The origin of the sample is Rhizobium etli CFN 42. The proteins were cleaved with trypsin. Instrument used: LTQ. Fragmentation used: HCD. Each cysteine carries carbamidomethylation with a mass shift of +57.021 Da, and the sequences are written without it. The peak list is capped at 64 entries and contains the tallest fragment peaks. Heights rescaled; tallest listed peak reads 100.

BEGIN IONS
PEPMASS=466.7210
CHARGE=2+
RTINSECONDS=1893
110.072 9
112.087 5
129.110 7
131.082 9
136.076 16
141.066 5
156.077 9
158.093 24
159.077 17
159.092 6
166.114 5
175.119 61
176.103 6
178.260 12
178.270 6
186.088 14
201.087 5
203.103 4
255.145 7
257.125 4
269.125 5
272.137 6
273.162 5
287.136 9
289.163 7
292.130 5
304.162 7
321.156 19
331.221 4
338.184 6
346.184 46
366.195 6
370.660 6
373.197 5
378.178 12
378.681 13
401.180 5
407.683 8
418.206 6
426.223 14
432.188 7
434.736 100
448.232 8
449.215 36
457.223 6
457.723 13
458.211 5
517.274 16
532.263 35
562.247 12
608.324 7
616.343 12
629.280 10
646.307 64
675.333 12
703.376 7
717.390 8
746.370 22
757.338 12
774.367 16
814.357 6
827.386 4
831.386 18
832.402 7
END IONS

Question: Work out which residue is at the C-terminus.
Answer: It is arginine (R).

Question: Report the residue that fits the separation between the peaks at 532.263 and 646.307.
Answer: Observed difference: 114.044. Matching residue: asparagine (N). Residue mass: 114.043.

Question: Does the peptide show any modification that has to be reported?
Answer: No, nothing to report.

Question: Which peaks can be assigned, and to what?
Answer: y1 +R (175.119), y2 +N (289.163), y3 +G (346.184), y4 +W (532.263), y5 +N (646.307), y6 +Q (774.367), y7 +G (831.386), b2 +TG (159.077), b3 +Q (287.136), b4 +N (401.180), y1-NH3 (158.093), y2-NH3 (272.137), y5-NH3 (629.280), y6-NH3 (757.338), y7-NH3 (814.357), y7-NH3++ (407.683), b2-H2O (141.066), b3-H2O (269.125), a2 (131.082), p-NH3++ (458.211), int GQ (186.088), R-NH3 immonium (112.087), W immonium (159.092)

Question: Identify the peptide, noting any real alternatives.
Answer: TGQNWGNR
Certainty: almost certain, 99%

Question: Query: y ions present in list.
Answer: y1, y2, y3, y4, y5, y6 and y7.

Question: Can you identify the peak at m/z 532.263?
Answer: The peak at m/z 532.263 is the ion y4, which here means the last 4 residues (WGNR), charge 1+.

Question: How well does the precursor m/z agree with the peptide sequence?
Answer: Referenced to the computed m/z of 466.7203, the error is +1.5 ppm.

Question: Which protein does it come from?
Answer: UvrABC system protein C (uvrC, Q2KA54), residues 323 to 330.